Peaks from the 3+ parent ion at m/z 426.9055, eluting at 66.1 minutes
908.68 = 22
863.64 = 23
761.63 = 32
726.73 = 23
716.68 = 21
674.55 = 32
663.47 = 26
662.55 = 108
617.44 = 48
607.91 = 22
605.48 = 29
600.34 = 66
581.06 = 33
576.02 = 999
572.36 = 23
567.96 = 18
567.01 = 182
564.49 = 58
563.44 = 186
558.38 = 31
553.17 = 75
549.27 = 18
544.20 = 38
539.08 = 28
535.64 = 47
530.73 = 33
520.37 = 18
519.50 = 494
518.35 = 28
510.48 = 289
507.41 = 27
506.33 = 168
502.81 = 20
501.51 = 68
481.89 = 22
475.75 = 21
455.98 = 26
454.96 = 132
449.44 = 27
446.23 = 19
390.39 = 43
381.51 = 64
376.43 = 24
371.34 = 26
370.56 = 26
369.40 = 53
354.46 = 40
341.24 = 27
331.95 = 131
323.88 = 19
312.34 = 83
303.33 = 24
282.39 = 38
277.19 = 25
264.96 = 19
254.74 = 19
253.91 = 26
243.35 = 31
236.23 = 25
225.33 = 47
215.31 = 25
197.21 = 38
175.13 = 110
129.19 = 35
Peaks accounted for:
* 175.13 = y_1
* 331.95 = y_5^2
* 369.40 = y_2
* 381.51 = y_6^2
* 454.96 = y_7^2
* 506.33 = y_3
* 507.41 = y_3 M+1
* 510.48 = y_8-H2O^2
* 518.35 = b_4
* 519.50 = y_8^2
* 563.44 = y_4
* 564.49 = y_4 M+1
* 567.01 = y_9-H2O^2
* 576.02 = y_9^2
* 617.44 = b_5
* 662.55 = y_5
* 663.47 = y_5 M+1
* 716.68 = b_6
* 761.63 = y_6
* 908.68 = y_7
Plausible peptides:
1) KLEFVVGHH[Carbamidomethyl]R: 55%
2) KLEFVVGH[Carbamidomethyl]HR: 35%
The peaks do not settle the modification site.
From protein: Period circadian protein (per, P07663); Residues: 485-494; Measured neutral mass: 1277.695 Da

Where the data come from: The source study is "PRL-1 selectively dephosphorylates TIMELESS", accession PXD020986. Sampled organism(s): Drosophila melanogaster. Sample conditions: strain: S2; material: cells, immunoprecipitated gel band. The peptides come from proteins digested with trypsin. Peptides were fragmented with CID and the spectra were recorded on LTQ Orbitrap Elite. Fragments were measured at unit resolution, so match them within 0.5 m/z.